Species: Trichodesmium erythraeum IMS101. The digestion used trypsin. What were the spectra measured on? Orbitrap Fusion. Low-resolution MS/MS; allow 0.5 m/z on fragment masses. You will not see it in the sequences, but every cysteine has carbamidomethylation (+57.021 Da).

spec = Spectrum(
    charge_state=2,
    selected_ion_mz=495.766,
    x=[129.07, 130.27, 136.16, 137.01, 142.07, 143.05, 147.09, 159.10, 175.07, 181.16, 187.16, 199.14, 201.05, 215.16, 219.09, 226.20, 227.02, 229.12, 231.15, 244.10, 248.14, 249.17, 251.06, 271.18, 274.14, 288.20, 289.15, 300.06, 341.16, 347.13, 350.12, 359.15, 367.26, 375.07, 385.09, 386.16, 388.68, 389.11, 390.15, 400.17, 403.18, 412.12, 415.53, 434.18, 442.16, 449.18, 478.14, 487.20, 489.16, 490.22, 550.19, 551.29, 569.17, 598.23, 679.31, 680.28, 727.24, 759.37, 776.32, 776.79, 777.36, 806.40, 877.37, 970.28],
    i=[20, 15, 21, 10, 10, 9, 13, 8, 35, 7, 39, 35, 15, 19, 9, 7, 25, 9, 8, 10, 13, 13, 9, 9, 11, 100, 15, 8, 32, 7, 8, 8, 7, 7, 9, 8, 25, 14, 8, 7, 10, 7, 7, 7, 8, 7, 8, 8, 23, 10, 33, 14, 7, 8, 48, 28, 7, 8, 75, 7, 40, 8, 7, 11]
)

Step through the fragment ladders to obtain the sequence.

Precursor (2+) at m/z 495.766: neutral mass 989.517 Da.

With water plus a proton (19.018) as the starting point, the y ladder from the C-terminus reads:
y1 175.07: +156.05 = R
y2 288.20: +113.13 = L/I
y3 403.18: +114.98 = D
y4 550.19: +147.01 = F
y5 679.31: +129.12 = E
y6 776.32: +97.01 = P
y7 877.37: +101.05 = T
Last y ion to whole peptide (MH+): 113.15 = L/I

Matched peptide: ITPEFDLR. Calculated mass: 989.518 Da. Telling L from I takes more than these masses.

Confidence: 0.99
Fragment assignments: 175.07 (y_1), 288.20 (y_2), 403.18 (y_3), 550.19 (y_4), 679.31 (y_5), 776.32 (y_6), 388.68 (y_6++), 877.37 (y_7), 215.16 (b_2), 271.18 (y_2-NH3), 759.37 (y_6-NH3), 187.16 (a_2), 551.29 (y_4 isotope)